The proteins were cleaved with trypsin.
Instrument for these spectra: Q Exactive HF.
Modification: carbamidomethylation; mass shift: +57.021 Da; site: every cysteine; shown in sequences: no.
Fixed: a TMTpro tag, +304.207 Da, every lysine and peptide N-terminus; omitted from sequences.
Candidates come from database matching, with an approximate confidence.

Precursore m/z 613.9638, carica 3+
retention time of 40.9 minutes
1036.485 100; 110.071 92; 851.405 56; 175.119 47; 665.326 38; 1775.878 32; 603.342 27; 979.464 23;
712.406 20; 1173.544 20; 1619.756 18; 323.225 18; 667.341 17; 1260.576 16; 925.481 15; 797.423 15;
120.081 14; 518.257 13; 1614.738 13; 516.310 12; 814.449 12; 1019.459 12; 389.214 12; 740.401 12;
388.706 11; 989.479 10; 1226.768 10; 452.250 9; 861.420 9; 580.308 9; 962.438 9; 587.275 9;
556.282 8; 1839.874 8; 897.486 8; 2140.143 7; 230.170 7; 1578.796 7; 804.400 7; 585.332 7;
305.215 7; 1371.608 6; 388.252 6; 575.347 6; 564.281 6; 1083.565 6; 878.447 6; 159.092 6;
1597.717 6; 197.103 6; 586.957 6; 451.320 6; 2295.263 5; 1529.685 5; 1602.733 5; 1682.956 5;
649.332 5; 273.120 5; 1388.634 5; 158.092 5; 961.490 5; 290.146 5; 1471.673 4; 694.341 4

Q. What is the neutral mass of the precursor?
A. The calculation (m/z − 1.00728) × 3 returns 1838.870 Da.

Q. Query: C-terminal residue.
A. Arginine [R].

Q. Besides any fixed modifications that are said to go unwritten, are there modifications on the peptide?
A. Yes, it has oxidation on M1.

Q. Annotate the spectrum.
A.
175.119 y1 +R
290.146 y2 +D
389.214 y3 +V
518.257 y4 +E
665.326 y5 +F
851.405 y6 +W
979.464 y7 +Q
1036.485 y8 +G
1173.544 y9 +H
587.275 y9^2
1260.576 y10 +S
1388.634 y11 +Q
452.250 b1 +M[+15.9949]
580.308 b2 +Q
667.341 b3 +S
804.400 b4 +H
861.420 b5 +G
989.479 b6 +Q
158.092 y1-NH3
273.120 y2-NH3
962.438 y7-NH3
1019.459 y8-NH3
1371.608 y11-NH3
516.310 b2-CH4SO
603.342 b3-CH4SO
649.332 b3-H2O
740.401 b4-CH4SO
797.423 b5-CH4SO
925.481 b6-CH4SO
961.490 a6
1839.874 precursor
110.071 immonium H
120.081 immonium F
159.092 immonium W
305.215 cleaved tag

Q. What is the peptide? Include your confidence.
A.
- M[+15.9949]QSHGQWFEVDR - 99%

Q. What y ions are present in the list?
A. y1, y2, y3, y4, y5, y6, y7, y8, y9, y10 and y11.

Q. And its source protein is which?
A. Copine 4 (Cpne4, A0ABK0LVU1), residues 70 to 81; it is shared, with other genes numbering 1.

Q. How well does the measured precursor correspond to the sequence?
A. That is an error of +0.1 ppm, since the calculated m/z is 613.9638.